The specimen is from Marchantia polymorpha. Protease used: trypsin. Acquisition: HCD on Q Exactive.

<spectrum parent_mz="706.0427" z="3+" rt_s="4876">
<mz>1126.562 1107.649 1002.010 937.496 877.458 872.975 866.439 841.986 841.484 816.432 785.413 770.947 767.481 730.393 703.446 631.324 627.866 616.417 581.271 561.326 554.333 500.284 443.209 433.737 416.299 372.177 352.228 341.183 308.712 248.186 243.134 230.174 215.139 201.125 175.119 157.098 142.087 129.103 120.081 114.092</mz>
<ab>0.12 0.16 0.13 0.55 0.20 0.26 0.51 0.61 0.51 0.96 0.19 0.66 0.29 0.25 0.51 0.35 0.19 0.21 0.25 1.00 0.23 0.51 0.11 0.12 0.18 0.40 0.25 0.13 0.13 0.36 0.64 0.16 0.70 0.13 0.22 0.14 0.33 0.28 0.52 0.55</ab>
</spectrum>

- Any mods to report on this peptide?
  No modifications to list.

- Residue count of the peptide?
  The peptide is 18 residues long.

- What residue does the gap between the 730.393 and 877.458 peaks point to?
  The gap amounts to 147.065; the matching residue is phenylalanine (F) at residue mass 147.068.

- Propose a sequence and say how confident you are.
  1. LEELPTRTEGIFVMPVER (confidence 0.99)

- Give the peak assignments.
  120.081 Imm-F, 175.119 y1, 215.139 a2, 243.134 b2, 372.177 b3, 500.284 y4, 631.324 y5, 730.393 y6, 816.432 y14(2+), 872.975 y15(2+), 877.458 y7, 937.496 y16(2+), 1002.010 y17(2+)